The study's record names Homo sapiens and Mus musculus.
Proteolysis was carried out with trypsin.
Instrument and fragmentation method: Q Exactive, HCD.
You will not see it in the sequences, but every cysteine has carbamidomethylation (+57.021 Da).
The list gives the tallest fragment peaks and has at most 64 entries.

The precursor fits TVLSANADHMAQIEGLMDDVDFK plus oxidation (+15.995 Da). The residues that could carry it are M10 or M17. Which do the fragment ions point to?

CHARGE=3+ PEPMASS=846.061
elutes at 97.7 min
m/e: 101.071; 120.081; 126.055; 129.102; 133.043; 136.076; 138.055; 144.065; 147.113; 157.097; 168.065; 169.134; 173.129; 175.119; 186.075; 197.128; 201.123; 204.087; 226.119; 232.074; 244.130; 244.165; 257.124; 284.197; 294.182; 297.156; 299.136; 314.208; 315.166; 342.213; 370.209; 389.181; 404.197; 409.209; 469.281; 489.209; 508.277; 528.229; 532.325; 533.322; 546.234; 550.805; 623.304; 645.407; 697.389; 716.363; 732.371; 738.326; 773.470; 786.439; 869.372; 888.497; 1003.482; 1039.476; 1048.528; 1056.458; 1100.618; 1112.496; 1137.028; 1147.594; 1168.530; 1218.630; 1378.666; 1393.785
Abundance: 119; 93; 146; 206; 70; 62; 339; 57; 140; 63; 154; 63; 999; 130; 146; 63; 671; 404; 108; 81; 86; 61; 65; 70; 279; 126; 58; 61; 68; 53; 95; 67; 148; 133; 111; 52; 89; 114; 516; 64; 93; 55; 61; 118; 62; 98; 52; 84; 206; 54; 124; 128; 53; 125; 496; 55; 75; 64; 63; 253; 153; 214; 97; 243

A fit to y7 at 869.372 and y9 at 1039.476 is obtained with M10 and not with M17. The residue carrying it is M10: TVLSANADHM[+15.9949]AQIEGLMDDVDFK.

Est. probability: 99%
Assigned peaks: imm Q at 101.07 | imm F at 120.08 | y1-H2O at 129.10 | y1 at 147.11 | a2 at 173.13 | b2 at 201.12 | internal ANA at 257.12 | y2 at 294.18 | b3 at 314.21 | y3 at 409.21 | y4 at 508.28 | y5 at 623.30 | y6 at 738.33 | y7 at 869.37 | y9 at 1039.48 | y10 at 1168.53